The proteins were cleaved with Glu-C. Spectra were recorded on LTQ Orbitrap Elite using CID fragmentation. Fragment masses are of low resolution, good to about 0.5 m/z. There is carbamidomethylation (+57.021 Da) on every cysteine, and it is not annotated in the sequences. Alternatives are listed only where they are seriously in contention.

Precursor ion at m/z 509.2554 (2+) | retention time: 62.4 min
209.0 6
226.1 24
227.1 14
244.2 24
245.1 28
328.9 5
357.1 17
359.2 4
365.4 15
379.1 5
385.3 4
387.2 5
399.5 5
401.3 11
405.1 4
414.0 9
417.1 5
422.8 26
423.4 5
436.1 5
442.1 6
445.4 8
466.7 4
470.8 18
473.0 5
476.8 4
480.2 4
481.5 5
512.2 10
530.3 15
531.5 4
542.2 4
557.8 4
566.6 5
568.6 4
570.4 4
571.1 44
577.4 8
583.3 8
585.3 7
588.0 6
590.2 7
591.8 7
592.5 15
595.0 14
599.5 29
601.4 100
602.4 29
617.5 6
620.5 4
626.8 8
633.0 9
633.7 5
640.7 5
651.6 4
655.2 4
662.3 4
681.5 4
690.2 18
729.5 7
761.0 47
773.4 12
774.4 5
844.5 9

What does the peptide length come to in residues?
It contains 8 residues.

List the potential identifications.
[+42.0106]-MDKLSRPE (99%)

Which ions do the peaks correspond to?
y5 601.4, y5 isotope 602.4, y2 245.1, y7++ 422.8, y6++ 365.4, b4 530.3, b6 773.4, y3 401.3, b4-H2O 512.2, y7 844.5, y5-H2O 583.3, y6 729.5, b5 617.5, b3 417.1, b6 isotope 774.4, b4 isotope 531.5

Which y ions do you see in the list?
y2, y3, y5, y6 and y7.

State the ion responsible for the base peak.
The identity of the m/z 601.4 peak is y5: the last 5 residues (LSRPE), charge 1+.

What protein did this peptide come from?
Sorting nexin-3 (snx3, O94291), residues 1 to 8.

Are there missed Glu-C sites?
It has none.